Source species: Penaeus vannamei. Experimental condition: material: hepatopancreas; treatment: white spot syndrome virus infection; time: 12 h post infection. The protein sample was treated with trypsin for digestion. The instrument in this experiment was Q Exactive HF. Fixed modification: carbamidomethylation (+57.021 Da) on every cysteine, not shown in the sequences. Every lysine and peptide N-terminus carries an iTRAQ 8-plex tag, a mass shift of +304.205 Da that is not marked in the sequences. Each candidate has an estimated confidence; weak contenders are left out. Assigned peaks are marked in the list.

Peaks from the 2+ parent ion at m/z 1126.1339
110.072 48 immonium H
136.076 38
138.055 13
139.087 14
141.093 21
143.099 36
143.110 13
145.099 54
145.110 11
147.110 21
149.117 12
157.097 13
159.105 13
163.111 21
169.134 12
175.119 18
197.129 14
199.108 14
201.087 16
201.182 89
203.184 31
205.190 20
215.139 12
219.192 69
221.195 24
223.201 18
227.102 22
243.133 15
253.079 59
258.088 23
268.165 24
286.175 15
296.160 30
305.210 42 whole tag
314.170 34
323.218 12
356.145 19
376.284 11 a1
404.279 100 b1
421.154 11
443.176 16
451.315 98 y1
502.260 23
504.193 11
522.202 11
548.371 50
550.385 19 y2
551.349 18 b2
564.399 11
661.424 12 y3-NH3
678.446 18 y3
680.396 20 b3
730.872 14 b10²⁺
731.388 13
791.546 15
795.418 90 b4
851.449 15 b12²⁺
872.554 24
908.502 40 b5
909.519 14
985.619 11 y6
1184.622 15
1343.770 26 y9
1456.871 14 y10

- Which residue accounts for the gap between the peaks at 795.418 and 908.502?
  The gap comes to 113.084. The residue that fits is leucine or isoleucine (L/I), residue mass 113.084.

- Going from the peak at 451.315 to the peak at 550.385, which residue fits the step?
  Subtraction gives 99.070, which matches the residue mass of valine (V) (99.068).

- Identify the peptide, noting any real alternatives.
  - VFEDLPNFGHIQVK - confident, 99%